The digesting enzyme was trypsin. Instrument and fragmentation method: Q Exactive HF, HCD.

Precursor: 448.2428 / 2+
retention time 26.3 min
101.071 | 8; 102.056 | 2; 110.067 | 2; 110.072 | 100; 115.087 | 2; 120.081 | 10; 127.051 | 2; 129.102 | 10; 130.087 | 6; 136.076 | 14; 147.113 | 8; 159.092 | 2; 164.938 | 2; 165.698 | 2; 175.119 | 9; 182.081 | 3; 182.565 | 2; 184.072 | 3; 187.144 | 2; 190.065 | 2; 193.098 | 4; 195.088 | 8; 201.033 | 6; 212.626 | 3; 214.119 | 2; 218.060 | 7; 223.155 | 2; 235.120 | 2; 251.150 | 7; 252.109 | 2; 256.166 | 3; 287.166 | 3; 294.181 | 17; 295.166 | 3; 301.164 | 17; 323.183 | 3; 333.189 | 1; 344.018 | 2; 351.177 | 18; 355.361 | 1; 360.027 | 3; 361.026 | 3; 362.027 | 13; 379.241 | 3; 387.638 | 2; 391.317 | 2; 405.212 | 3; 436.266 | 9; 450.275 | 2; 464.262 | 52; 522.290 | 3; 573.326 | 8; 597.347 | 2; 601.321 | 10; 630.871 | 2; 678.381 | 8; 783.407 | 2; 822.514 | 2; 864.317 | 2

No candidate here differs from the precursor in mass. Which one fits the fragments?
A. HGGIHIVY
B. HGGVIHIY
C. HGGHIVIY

Final answer: B, HGGVIHIY. Matched b and y ions: 3 for A, 8 for B and 6 for C.

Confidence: 95%
Matched peaks: 110.07 (H immonium), 136.08 (Y immonium), 182.08 (y1), 195.09 (b2), 214.12 (internal GGV), 223.16 (internal IH-CO), 251.15 (internal IH), 252.11 (b3), 295.17 (y2), 301.16 (b6 2+), 323.18 (a4), 351.18 (b4), 436.27 (a5), 464.26 (b5), 573.33 (a6), 601.32 (b6)